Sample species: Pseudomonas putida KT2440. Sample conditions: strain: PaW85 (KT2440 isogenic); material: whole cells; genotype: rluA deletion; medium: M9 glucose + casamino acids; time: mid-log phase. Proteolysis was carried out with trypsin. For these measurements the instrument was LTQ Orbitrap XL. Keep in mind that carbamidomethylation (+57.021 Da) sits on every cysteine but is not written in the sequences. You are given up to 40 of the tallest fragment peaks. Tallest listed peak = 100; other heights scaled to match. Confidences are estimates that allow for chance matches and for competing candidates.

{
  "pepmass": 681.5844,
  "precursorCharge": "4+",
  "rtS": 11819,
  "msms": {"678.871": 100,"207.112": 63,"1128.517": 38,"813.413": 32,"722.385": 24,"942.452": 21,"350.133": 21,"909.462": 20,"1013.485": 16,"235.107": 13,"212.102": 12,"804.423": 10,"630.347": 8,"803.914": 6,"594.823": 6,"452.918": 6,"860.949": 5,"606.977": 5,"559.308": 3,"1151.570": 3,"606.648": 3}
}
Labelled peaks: 559.308 y10(2+); 594.823 y11(2+); 630.347 y12(2+); 678.871 y13(2+); 452.918 y13(3+); 722.385 y14(2+); 803.914 y15(2+); 860.949 y16(2+); 909.462 y17(2+); 606.648 y17(3+); 212.102 internal PN; 606.977 y17(3+) iso1; 804.423 y15(2+) iso1
Proposed sequence: ADFDQVMVPNYSPAAFIPVRGEGSR
ID confidence: probable, 90%
Modified residues: none; Matched intensity: 50%; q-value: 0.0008; Protein: Acetylornithine aminotransferase (argD, P59319); Position in protein: 11-35; Measured neutral mass: 2722.308 Da; Stretches of unproven order: A1-V8, F16-R25
Apparently also in the isolation window: SFDAEGFADYLK, charge 2, m/z 681.81; its peaks: 235.107 b2; 350.133 b3; 813.413 y7; 942.452 y8; 1013.485 y9; 1128.517 y10